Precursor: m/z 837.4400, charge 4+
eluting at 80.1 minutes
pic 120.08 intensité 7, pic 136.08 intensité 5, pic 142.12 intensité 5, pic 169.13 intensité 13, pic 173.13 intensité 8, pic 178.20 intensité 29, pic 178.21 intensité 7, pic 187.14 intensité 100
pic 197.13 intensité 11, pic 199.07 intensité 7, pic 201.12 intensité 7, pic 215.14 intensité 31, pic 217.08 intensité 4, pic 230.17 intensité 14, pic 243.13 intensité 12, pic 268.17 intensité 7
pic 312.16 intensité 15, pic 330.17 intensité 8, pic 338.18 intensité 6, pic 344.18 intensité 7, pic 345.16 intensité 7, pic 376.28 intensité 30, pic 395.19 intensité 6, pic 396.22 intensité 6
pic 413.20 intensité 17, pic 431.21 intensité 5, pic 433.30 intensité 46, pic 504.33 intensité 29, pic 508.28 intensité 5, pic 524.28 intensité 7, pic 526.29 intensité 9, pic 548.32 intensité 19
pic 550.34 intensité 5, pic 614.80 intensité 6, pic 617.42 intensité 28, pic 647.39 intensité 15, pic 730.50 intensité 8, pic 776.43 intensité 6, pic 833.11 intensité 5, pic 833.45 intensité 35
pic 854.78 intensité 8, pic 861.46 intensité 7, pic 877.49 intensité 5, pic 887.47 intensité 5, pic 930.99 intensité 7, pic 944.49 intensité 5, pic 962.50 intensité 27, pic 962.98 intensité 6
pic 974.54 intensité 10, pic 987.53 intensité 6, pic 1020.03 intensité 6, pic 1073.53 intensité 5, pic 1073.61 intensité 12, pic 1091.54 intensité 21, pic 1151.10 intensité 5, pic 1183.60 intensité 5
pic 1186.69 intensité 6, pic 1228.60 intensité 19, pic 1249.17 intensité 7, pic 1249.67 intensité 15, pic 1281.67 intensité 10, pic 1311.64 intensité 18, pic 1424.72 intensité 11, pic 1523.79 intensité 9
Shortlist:
1. TIESILEPVAQQISHLVIM[+15.9949]HEEGEVDGK[+229.1629], 0.85
Matched intensity: 68% | Protein: Vinculin (Vcl, Q64727) | Position in protein: 8-35 | Taxon: Mus musculus | Residues whose order the peaks leave open: T1-I2, I5-I13, S14-M19
Interpreted peaks: int. SI-CO 173.13, a2+ 187.14, b2-H2O+ 197.13, int. ES-H2O 199.07, int. SI 201.12, b2+ 215.14, int. ES 217.08, intact tag 230.17, int. IE 243.13, int. PVA 268.17, int. IES-H2O 312.16, int. IES 330.17, int. ISH 338.18, b3+ 344.18, y1+ 376.28, int. PVAQ 396.22, b4-H2O+ 413.20, b4+ 431.21, y2+ 433.30, int. PVAQQ 524.28, b5-H2O+ 526.29, y3+ 548.32, y9++ 614.80, y4+ 647.39, y5+ 776.43, y6+ 833.45, y15-CH4SO++ 930.99, y7-H2O+ 944.49, y7+ 962.50, y15++ 962.98, y8-H2O+ 1073.53, y8+ 1091.54, y9+ 1228.60, y10-CH4SO+ 1311.64, y11-CH4SO+ 1424.72, y12-CH4SO+ 1523.79

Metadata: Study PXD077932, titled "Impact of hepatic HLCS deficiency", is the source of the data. Sample: Mus musculus. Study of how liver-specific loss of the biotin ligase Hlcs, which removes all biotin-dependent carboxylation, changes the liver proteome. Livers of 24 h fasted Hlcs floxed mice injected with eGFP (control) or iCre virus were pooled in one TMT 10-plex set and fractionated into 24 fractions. Sample conditions: run type: fraction series; material: liver; genotype: Hlcs floxed; time: 24 h fasted; tmt mix: eGFP-injected control and iCre-injected Hlcs liver knockout; fraction: 6. Protease: trypsin. Instrument: Orbitrap Fusion Lumos, HCD.